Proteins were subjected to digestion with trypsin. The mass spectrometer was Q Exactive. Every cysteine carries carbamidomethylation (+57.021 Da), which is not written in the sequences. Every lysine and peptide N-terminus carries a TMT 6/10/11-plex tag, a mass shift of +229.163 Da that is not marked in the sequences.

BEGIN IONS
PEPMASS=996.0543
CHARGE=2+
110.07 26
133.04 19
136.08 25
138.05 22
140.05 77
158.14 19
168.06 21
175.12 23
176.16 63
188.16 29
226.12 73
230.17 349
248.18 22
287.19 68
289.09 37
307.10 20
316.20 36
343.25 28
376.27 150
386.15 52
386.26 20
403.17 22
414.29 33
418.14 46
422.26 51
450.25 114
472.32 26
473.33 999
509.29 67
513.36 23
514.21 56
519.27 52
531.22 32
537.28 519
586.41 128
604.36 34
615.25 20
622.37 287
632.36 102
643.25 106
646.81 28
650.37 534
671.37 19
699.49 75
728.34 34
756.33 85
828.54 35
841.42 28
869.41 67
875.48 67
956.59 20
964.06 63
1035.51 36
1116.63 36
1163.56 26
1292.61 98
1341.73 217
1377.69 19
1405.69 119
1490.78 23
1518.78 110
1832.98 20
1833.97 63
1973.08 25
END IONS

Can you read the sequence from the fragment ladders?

The precursor at m/z 996.0543 with charge 2+ has a neutral mass of 1990.094 Da.

y ladder as read from the C-terminus, with water plus a proton (19.018) as the base:
y1 376.27: +357.25 = K(+229.16)
y2 473.33: +97.06 = P
y3 586.41: +113.08 = L/I
y4 699.49: +113.08 = L/I
y5 828.54: +129.05 = E
y6 956.59: +128.05 = Q
y7 1116.63: +160.04 = C(+57.02)
y9 1341.73: +225.10 = possibly P + Q (order not shown)
The whole peptide (MH+) lies 649.37 above the last y ion, matching a gap of unknown composition

Start at 1.007 (a proton) and follow the b series from the N-terminus:
b1 287.19: +286.18 = G with the terminal +229.16
b2 450.25: +163.06 = Y
b3 537.28: +87.03 = S
b4 650.37: +113.09 = L/I
b6 875.48: +225.11 = possibly P + Q (order not shown)
b7 1035.51: +160.03 = C(+57.02)
b8 1163.56: +128.05 = Q
b9 1292.61: +129.05 = E
b10 1405.69: +113.08 = L/I
b11 1518.78: +113.09 = L/I
MH+ - H2O - last b ion: 454.31 = possibly K(+229.16) + P (order not shown)

Together the steps give GYSL(225.11 Da)CQELLPK, with each open stretch written as its mass. L is written for L/I.

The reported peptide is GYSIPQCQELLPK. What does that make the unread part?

- PQ: calculated 225.111, observed 225.11
Total: 1990.096 Da calculated, 1990.094 Da from the precursor.

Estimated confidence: 99%
Annotated peaks: y2 (473.33), b4 (650.37), b3 (537.28), cleaved tag (230.17), a4 (622.37), y9 (1341.73), y1 (376.27), y3 (586.41), b10 (1405.69), b2 (450.25), b11 (1518.78), internal PQCQE (643.25), b4-H2O (632.36), b9 (1292.61), internal PQCQEL (756.33), y4 (699.49), internal PQ (226.12), b1 (287.19), b6 (875.48), a3 (509.29), internal PQCQ (514.21), internal PQC (386.15), b3-H2O (519.27), a2 (422.26), internal CQE (418.14), internal QC (289.09), y7 (1116.63), b7 (1035.51), y5 (828.54), internal CQEL (531.22), b8 (1163.56), immonium Y (136.08), a11 (1490.78), y6 (956.59), immonium C(cam) (133.04), a10 (1377.69), y9²⁺ (671.37)